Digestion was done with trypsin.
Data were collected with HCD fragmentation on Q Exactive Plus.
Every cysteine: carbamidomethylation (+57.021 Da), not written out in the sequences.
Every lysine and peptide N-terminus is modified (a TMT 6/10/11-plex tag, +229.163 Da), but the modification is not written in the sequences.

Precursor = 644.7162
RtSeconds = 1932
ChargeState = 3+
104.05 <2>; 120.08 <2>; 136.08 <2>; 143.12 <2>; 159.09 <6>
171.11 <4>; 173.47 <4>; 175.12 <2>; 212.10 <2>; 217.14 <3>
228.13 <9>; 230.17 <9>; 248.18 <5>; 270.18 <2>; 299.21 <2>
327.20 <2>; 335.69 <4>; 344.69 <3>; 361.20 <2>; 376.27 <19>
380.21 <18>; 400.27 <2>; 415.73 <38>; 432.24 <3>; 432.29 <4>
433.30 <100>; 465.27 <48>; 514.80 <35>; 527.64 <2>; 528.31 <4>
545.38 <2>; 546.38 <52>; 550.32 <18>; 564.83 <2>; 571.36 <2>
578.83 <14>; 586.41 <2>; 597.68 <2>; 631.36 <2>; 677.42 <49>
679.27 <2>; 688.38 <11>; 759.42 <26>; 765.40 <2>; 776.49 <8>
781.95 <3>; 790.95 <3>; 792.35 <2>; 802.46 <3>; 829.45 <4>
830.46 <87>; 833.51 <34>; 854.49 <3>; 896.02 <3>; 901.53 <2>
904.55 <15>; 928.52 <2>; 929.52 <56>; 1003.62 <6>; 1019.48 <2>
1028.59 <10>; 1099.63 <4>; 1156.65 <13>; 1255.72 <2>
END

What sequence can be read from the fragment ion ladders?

Precursor at m/z 644.7162 and 3+, hence neutral mass 1931.127 Da.

In the y series, reading runs from the C-terminus and begins at water plus a proton (19.018):
y1 376.27: +357.25 = K(+229.16)
y2 433.30: +57.03 = G
y3 546.38: +113.08 = L/I
y4 677.42: +131.04 = M
y5 776.49: +99.07 = V
y6 833.51: +57.02 = G
y7 904.55: +71.04 = A
y8 1003.62: +99.07 = V
End of the y ladder to MH+: 928.51 = residues not identified by this step

b ladder as read from the N-terminus, with a proton (1.007) as the base:
b2 400.27: +399.26 = possibly A + V, or G + L/I, after taking off the terminal +229.16
b 631.36: +231.09 = residues not identified by this step
b 688.38: +57.02 = G
b 759.42: +71.04 = A
b 830.46: +71.04 = A
b 929.52: +99.06 = V
b 1028.59: +99.07 = V
b 1099.63: +71.04 = A
b 1156.65: +57.02 = G
b 1255.72: +99.07 = V

Combined: (399.26 Da)(231.09 Da)GAAVVAGVMLGK. These steps give only the mass of each gap. I and L are not distinguished.

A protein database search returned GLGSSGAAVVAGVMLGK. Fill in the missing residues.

Gap 399.26 -> (tmt)-GL (399.268)
Gap 231.09 -> GSS (231.086)
Peptide mass: 1931.128 Da (calculated).

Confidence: very strong, 99%
Peak annotations:
* 376.27 = y1
* 433.30 = y2
* 546.38 = y3
* 677.42 = y4
* 776.49 = y5
* 833.51 = y6
* 904.55 = y7
* 1003.62 = y8
* 400.27 = b2
* 631.36 = b5
* 688.38 = b6
* 759.42 = b7
* 830.46 = b8
* 929.52 = b9
* 1028.59 = b10
* 1099.63 = b11
* 1156.65 = b12
* 1255.72 = b13
* 802.46 = a8
* 901.53 = a9
* 143.12 = internal LG-28
* 171.11 = internal LG
* 228.13 = internal VAG
* 270.18 = internal AVV
* 327.20 = internal VVAG
* 104.05 = immonium M
* 230.17 = whole tag